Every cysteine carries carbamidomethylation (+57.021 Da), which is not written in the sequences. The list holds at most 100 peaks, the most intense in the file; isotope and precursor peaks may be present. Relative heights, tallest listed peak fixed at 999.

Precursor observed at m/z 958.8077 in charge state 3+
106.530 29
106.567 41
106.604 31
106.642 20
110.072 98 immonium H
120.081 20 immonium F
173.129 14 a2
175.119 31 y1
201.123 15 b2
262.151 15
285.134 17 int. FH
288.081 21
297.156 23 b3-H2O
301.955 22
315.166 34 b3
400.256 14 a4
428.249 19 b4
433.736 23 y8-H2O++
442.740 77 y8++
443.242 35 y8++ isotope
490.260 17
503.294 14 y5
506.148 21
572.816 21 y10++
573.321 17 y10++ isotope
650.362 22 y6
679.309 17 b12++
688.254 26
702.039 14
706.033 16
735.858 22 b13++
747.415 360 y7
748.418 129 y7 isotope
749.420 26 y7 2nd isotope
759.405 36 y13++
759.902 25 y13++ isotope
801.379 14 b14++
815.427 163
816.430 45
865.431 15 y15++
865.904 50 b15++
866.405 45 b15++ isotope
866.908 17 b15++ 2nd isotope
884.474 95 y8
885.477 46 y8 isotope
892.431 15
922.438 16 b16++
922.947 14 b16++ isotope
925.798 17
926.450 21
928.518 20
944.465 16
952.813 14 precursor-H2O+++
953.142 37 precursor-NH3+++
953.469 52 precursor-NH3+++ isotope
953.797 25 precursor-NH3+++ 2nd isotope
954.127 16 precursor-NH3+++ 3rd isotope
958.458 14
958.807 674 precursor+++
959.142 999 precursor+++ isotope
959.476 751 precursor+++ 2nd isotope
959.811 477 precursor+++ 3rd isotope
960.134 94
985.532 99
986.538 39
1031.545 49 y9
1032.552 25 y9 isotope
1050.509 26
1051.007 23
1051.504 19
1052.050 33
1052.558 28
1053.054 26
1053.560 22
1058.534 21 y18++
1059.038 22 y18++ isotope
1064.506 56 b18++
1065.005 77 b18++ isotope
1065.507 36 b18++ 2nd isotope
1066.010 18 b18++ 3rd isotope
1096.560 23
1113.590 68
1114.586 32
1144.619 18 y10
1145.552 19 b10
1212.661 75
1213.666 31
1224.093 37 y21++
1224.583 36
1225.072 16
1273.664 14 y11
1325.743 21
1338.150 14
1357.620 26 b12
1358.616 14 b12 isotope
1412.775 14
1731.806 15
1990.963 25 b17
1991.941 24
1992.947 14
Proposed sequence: VTNLSEDTREPDLMELFHPFGAVTR (confidence 0.99)
Modifications: none | Elemental formula: C126H196N34O41S | Calculated mass: 2873.4018 Da | Precursor mass error: -0.2 ppm | Explained intensity: 78% | Bond coverage: 15 of 24 | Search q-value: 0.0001 | Neutral mass: 2873.401 Da

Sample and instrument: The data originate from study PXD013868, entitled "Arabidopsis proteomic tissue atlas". Sampled organism(s): Arabidopsis thaliana. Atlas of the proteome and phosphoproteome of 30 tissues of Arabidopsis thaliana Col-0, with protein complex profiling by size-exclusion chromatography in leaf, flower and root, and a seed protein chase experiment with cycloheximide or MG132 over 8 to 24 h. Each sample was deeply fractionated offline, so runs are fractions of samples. The sample: strain: Columbia-0; genotype: wild type. The protein sample was treated with trypsin for digestion. The fragmentation method was HCD, and the measurements were made on Q Exactive HF.